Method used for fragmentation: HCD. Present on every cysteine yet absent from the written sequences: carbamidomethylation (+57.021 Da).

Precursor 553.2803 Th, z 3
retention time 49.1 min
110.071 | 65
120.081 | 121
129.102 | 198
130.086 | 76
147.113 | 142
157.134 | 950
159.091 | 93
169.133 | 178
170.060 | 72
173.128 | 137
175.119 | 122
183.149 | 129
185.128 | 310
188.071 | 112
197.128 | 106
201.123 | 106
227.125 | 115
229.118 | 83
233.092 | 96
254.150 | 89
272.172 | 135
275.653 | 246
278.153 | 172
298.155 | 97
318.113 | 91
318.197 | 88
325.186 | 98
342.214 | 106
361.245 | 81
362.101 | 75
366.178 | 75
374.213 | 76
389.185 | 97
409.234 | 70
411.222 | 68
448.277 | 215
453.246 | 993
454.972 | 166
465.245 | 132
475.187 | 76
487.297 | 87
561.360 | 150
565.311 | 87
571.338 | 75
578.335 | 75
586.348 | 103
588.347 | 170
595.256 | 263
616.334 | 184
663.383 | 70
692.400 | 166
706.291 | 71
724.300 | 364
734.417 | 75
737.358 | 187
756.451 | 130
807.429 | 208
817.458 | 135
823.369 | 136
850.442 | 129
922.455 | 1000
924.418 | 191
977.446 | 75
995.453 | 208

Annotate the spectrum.
y1 +K at 147.113, y2 +M at 278.153, y5 +GME at 595.256, y6 +E at 724.300, y7 +V at 823.369, y8 +T at 924.418, y9 +A at 995.453, b2 +PV at 197.128, b3 +G at 254.150, b4 +A at 325.186, b5 +Q at 453.246, b7 +PL at 663.383, b8 +A at 734.417, y1-H2O at 129.102, y1-NH3 at 130.086, y3-H2O at 389.185, y6-H2O at 706.291, y9-H2O at 977.446, b9-H2O at 817.458, a2 at 169.133, int. EGM at 318.113

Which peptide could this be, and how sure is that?
PVGAQPLATVEGMEMK (confidence 99%)

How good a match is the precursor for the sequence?
Compared with the calculated m/z (553.2811), the error amounts to -1.5 ppm.